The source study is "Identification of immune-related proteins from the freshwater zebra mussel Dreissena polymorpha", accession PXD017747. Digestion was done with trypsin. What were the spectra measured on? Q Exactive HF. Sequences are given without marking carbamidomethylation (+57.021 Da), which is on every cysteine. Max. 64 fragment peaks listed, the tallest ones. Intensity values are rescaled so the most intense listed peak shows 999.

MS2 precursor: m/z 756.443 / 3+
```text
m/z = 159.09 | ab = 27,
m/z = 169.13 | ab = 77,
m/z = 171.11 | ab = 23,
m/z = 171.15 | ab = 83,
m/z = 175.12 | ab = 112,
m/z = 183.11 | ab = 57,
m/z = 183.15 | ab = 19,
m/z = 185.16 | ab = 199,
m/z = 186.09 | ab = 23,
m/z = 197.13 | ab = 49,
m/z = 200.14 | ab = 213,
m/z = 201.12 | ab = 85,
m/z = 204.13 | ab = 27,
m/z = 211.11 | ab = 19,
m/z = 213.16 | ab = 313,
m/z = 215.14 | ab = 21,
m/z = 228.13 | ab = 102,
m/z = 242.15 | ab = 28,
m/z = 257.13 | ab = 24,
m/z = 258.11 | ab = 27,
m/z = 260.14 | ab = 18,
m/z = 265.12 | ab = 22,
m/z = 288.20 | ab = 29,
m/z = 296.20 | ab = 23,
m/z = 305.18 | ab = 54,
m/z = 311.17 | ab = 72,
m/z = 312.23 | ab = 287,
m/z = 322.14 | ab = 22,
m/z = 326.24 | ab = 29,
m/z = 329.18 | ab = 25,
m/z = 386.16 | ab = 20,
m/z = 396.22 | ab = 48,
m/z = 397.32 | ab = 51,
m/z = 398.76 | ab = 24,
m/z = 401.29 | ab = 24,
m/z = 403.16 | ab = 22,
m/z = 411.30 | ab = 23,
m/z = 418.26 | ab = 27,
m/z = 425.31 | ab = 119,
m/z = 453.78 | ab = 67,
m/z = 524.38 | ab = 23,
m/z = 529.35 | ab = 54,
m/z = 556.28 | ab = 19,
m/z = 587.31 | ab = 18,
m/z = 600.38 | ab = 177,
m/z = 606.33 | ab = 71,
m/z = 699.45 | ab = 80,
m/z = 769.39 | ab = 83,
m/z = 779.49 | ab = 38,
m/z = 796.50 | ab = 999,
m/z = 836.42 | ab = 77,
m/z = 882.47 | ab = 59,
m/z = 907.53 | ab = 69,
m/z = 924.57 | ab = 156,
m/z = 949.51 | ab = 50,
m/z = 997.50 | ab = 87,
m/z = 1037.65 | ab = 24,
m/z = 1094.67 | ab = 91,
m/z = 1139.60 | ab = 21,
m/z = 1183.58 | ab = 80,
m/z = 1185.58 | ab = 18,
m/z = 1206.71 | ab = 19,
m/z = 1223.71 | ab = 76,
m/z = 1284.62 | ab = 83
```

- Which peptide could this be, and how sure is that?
  VLVLVTYGAQEGLQPVAQILR
Match confidence: high

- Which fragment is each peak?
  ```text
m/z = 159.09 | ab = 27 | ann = none,
m/z = 169.13 | ab = 77 | ann = internal-PV-CO,
m/z = 171.11 | ab = 23 | ann = internal-GL,
m/z = 171.15 | ab = 83 | ann = none,
m/z = 175.12 | ab = 112 | ann = y1,
m/z = 183.11 | ab = 57 | ann = internal-VT-H2O,
m/z = 183.15 | ab = 19 | ann = none,
m/z = 185.16 | ab = 199 | ann = a2,
m/z = 186.09 | ab = 23 | ann = none,
m/z = 197.13 | ab = 49 | ann = internal-PV,
m/z = 200.14 | ab = 213 | ann = none,
m/z = 201.12 | ab = 85 | ann = internal-VT,
m/z = 204.13 | ab = 27 | ann = none,
m/z = 211.11 | ab = 19 | ann = none,
m/z = 213.16 | ab = 313 | ann = b2,
m/z = 215.14 | ab = 21 | ann = none,
m/z = 228.13 | ab = 102 | ann = none,
m/z = 242.15 | ab = 28 | ann = internal-LQ,
m/z = 257.13 | ab = 24 | ann = internal-GAQ,
m/z = 258.11 | ab = 27 | ann = internal-QE,
m/z = 260.14 | ab = 18 | ann = none,
m/z = 265.12 | ab = 22 | ann = internal-TY,
m/z = 288.20 | ab = 29 | ann = y2,
m/z = 296.20 | ab = 23 | ann = none,
m/z = 305.18 | ab = 54 | ann = none,
m/z = 311.17 | ab = 72 | ann = none,
m/z = 312.23 | ab = 287 | ann = b3,
m/z = 322.14 | ab = 22 | ann = internal-TYG,
m/z = 326.24 | ab = 29 | ann = internal-LVL,
m/z = 329.18 | ab = 25 | ann = none,
m/z = 386.16 | ab = 20 | ann = internal-GAQE,
m/z = 396.22 | ab = 48 | ann = internal-GLQP,
m/z = 397.32 | ab = 51 | ann = a4,
m/z = 398.76 | ab = 24 | ann = y7(2+),
m/z = 401.29 | ab = 24 | ann = y3,
m/z = 403.16 | ab = 22 | ann = none,
m/z = 411.30 | ab = 23 | ann = none,
m/z = 418.26 | ab = 27 | ann = none,
m/z = 425.31 | ab = 119 | ann = b4,
m/z = 453.78 | ab = 67 | ann = none,
m/z = 524.38 | ab = 23 | ann = b5,
m/z = 529.35 | ab = 54 | ann = y4,
m/z = 556.28 | ab = 19 | ann = none,
m/z = 587.31 | ab = 18 | ann = none,
m/z = 600.38 | ab = 177 | ann = y5,
m/z = 606.33 | ab = 71 | ann = none,
m/z = 699.45 | ab = 80 | ann = y6,
m/z = 769.39 | ab = 83 | ann = none,
m/z = 779.49 | ab = 38 | ann = none,
m/z = 796.50 | ab = 999 | ann = y7,
m/z = 836.42 | ab = 77 | ann = none,
m/z = 882.47 | ab = 59 | ann = none,
m/z = 907.53 | ab = 69 | ann = y8-NH3,
m/z = 924.57 | ab = 156 | ann = y8,
m/z = 949.51 | ab = 50 | ann = none,
m/z = 997.50 | ab = 87 | ann = none,
m/z = 1037.65 | ab = 24 | ann = y9,
m/z = 1094.67 | ab = 91 | ann = y10,
m/z = 1139.60 | ab = 21 | ann = none,
m/z = 1183.58 | ab = 80 | ann = none,
m/z = 1185.58 | ab = 18 | ann = none,
m/z = 1206.71 | ab = 19 | ann = none,
m/z = 1223.71 | ab = 76 | ann = y11,
m/z = 1284.62 | ab = 83 | ann = none
```

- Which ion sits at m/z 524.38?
  The signal at m/z 524.38 is annotated b5: the first 5 residues (VLVLV), charge 1+.

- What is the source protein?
  Uncharacterized protein (DPMN_160274, A0A9D4IRH2), residues 316 to 336.

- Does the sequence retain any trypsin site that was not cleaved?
  No.

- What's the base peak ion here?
  m/z 796.50 is assigned as y7, that is, the last 7 residues (PVAQILR), charge 1+.